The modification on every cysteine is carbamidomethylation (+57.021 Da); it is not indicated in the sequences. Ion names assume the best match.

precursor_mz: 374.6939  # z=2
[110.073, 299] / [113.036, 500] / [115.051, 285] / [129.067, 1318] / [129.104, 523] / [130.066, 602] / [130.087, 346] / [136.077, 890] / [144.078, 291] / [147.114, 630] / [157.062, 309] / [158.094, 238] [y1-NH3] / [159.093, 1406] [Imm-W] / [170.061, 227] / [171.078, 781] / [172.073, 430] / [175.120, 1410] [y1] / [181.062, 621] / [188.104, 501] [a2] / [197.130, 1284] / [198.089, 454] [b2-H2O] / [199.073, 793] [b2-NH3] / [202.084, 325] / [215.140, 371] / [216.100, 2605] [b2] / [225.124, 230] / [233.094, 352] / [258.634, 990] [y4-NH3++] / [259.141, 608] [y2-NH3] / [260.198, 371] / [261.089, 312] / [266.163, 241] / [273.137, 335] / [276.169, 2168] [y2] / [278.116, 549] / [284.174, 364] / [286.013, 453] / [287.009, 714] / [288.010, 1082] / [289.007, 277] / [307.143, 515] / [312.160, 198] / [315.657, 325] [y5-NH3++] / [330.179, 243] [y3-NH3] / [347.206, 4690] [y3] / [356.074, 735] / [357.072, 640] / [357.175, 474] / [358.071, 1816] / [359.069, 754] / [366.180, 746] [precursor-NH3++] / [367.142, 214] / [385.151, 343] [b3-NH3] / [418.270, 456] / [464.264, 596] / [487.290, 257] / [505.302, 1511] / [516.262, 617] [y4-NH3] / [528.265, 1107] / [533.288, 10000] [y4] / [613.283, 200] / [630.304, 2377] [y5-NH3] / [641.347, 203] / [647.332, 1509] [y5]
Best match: TNWATR
Confidence: 0.99
Chemical formula: C32H49N11O10
Calculated monoisotopic mass: 747.3664 Da
Precursor mass error: +9.2 ppm
Share of listed intensity explained: 56%
Bond coverage: 5 of 5
Order taken from the database: none

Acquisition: Sampled organism(s): Homo sapiens. The digest was prepared with trypsin. Frag. method: HCD.